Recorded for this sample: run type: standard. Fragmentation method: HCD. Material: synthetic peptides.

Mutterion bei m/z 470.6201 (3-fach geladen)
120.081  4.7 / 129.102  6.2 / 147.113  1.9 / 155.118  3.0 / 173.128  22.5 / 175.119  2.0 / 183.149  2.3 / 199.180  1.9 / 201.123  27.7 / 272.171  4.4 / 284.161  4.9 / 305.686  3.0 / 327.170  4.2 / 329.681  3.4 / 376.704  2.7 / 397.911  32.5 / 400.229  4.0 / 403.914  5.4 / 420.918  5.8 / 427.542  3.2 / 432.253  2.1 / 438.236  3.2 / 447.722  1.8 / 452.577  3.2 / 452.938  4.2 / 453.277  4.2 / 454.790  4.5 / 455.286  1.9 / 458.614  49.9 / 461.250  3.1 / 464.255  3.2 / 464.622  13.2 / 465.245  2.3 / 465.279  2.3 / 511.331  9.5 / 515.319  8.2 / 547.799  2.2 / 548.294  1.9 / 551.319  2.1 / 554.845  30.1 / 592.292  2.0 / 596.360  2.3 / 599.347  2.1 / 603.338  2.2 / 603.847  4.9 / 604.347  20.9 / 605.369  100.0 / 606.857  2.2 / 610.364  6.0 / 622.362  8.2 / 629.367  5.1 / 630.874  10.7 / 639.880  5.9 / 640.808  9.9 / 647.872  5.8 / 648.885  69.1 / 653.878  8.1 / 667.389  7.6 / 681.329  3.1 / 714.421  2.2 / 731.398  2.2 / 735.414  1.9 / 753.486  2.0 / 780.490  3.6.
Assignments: 605.369 [y11 2+], 648.885 [y12 2+], 554.845 [y10 2+], 201.123 [b2], 173.128 [a2], 464.622 [parent-H2O 3+], 511.331 [y9 2+], 667.389 [y6], 610.364 [y5], 639.880 [y12-H2O 2+], 403.914 [y11 3+], 284.161 [b3-H2O], 454.790 [y8 2+], 272.171 [y2], 400.229 [y3], 305.686 [y5 2+], 596.360 [y11-H2O 2+], 175.119 [y1]
Putative peptide: LSTSLKLGPLQPR [near certain, 99%]
PTMs: none
Formula: C63H112N18O18
Theoretical neutral mass: 1408.8402 Da
Error: -1.2 ppm
Share of listed intensity explained: 55%
Measured neutral mass: 1408.838 Da
Order not fixed by the main ion series: K6-L7, P9-L10